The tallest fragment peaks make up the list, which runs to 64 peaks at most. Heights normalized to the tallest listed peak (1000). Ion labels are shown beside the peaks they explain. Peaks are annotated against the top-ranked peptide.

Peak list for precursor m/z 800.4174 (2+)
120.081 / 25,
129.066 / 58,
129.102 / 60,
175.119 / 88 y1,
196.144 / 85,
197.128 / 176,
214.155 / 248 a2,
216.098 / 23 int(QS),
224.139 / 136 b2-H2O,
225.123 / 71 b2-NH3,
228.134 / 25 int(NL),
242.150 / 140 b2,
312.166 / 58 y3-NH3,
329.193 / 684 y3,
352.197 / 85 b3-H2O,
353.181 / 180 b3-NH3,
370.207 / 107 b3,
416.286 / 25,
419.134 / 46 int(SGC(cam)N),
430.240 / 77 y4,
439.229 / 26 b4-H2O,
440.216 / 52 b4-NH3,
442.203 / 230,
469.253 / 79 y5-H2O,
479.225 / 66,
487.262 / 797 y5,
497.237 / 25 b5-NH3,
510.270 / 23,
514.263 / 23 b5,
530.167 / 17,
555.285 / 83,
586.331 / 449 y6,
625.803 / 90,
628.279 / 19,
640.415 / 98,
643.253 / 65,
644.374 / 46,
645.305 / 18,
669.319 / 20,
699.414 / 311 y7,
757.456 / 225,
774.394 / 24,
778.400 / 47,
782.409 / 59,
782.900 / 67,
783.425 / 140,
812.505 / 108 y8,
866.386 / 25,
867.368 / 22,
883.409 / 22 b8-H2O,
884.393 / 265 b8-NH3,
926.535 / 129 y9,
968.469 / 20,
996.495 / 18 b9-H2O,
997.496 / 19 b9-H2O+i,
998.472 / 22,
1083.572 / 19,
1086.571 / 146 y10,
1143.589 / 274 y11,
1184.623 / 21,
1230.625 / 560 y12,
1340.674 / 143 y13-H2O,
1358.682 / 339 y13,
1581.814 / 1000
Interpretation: QLQSGC(cam)NLLVGTPGR - 99%
Modified residues: carbamidomethylation on C6
Molecular formula: C66H114N22O22S
Calculated mass: 1598.8199 Da
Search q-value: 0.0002
Precursor neutral mass: 1598.820 Da
Residues whose order the peaks leave open: Q1-L2, P13-G14

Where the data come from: Sample organism: Nematostella vectensis. Digestion enzyme: trypsin. Instrument = Q Exactive. The peak lists were processed by MaxQuant, which moves fragments of known charge to their 1+ m/z.